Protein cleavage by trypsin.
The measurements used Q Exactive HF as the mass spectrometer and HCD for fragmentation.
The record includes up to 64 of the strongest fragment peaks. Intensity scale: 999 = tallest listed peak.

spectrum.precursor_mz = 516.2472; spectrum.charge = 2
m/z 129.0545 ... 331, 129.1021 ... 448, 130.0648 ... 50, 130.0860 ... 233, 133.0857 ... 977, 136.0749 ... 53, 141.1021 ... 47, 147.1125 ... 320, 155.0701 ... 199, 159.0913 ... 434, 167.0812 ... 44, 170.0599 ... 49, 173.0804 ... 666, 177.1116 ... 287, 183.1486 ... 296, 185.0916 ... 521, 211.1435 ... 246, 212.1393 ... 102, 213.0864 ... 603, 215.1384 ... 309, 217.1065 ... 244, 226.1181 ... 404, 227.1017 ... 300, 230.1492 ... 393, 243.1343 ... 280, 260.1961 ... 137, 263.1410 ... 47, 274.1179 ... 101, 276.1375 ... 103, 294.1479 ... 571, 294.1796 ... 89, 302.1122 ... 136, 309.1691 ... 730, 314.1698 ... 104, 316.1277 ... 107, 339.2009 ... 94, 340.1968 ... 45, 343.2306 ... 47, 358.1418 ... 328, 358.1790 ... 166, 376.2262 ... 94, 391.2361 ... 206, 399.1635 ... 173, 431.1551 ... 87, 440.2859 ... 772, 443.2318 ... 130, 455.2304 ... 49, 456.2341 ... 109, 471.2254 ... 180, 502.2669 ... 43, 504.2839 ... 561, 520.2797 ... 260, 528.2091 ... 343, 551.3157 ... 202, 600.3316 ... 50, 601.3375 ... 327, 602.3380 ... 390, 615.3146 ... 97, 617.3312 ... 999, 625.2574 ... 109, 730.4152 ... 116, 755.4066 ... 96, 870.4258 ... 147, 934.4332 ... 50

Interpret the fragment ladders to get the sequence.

The precursor m/z of 516.2472 at charge 2+ translates to a neutral mass of 1030.480 Da.

The y ladder begins at 19.018 (water plus a proton) and is read from the C-terminus:
y1 147.1125: +128.0947 = K
y2 294.1479: +147.0354 = M(+15.99)
y4 504.2839: +210.1360 = a gap (could be L/I + P, in either order)
y? 934.4332: +430.1493 = an unassigned stretch
Intact peptide (MH+) less the final y ion: 97.05 = P

b ladder as read from the N-terminus, with a proton (1.007) as the base:
b2 213.0864: +212.0791 = a gap (could be D + P, in either order)
b3 399.1635: +186.0771 = W
b4 528.2091: +129.0456 = E
b5 625.2574: +97.0483 = P
Going from the last b ion to the whole peptide (MH+ minus water): 388.22 = an unassigned stretch

From b 213.0864, y 934.4332 and the neutral mass: 115.03 = D
From b 625.2574, y 294.1479 and the neutral mass: 113.09 = L/I

Record: peptide PDWEPIM(+15.99)K, matched; mass 1030.479 Da, calculated. Caveat: nothing in these steps tells L from I.

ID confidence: 99%
Matched peaks:
147.1125	y1
294.1479	y2
504.2839	y4
934.4332	y7
213.0864	b2
399.1635	b3
528.2091	b4
625.2574	b5
129.1021	y1-H2O
130.0860	y1-NH3
230.1492	y2-CH4SO
276.1375	y2-H2O
343.2306	y3-CH4SO
440.2859	y4-CH4SO
615.3146	y5-H2O
755.4066	y6-CH4SO
185.0916	a2
358.1790	int. PIM(+15.99)
431.1551	int. DWE
159.0913	imm. W